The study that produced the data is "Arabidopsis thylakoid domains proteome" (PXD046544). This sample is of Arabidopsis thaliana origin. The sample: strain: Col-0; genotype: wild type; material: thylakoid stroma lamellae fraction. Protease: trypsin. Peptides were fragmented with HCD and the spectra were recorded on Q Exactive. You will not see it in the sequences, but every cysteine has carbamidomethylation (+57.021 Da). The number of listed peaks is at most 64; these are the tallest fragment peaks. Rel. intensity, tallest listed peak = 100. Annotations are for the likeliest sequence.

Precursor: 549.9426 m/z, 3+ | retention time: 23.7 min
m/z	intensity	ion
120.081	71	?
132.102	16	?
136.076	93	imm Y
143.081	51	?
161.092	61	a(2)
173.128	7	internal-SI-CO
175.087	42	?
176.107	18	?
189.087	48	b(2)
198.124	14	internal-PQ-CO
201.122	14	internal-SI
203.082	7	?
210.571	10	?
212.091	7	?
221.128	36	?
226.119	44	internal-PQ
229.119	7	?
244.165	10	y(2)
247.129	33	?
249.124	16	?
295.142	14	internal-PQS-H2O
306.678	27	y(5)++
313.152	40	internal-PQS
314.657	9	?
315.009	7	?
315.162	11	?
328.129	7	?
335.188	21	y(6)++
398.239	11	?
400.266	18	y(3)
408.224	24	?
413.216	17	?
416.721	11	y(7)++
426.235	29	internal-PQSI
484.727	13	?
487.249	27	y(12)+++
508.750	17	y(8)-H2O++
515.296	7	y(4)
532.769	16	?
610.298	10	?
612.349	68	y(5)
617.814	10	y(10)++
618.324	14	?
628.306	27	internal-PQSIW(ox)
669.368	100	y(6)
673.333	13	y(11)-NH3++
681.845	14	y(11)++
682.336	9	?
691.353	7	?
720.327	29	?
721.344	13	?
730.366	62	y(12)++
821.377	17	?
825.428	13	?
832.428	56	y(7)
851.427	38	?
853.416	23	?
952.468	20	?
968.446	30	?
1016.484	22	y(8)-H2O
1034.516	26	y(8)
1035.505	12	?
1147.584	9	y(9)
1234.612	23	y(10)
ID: STPQSIW(ox)YGPDRPK (probable)
Elemental formula: C74H110N20O23; Precursor mass error: +0.4 ppm; Share of listed intensity explained: 58%; Backbone bonds with an ion: 11 of 13; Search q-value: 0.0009; Residues the ladder does not order: S1-T2, P13-K14